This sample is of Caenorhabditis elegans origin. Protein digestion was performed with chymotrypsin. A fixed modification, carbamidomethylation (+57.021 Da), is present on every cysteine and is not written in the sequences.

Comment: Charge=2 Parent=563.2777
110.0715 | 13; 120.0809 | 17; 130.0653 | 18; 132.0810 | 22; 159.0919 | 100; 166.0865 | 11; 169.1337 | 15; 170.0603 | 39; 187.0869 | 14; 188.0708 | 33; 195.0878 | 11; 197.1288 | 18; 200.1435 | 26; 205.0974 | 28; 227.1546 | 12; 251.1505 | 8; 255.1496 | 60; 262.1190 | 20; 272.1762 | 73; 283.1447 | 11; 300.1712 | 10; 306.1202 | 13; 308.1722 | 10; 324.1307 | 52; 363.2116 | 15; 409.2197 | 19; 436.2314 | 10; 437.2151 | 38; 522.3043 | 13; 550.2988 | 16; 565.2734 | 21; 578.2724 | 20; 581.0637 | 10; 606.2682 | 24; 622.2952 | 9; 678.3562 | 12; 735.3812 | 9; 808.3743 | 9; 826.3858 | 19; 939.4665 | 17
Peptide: WLEGHLQGW, very strong
PTMs: none | Error: +0.5 ppm | Explained intensity: 47% | Bond coverage: 4 of 8 | Protein match: ABC transporter domain-containing protein (abcf-3, Q20306) | Residues: 370-378 | Protein's organism: Caenorhabditis elegans | Order not fixed by the main ion series: E3-Q7
Labelled peaks: 110.0715 is imm(H); 159.0919 is imm(W); 187.0869 is y1-H2O+; 205.0974 is y1+; 262.1190 is y2+; 272.1762 is a2+; 300.1712 is b2+; 306.1202 is int EGH-H2O; 308.1722 is int GHL; 324.1307 is int EGH; 436.2314 is int GHLQ; 437.2151 is int LEGH; 808.3743 is y7-H2O+; 826.3858 is y7+; 939.4665 is y8+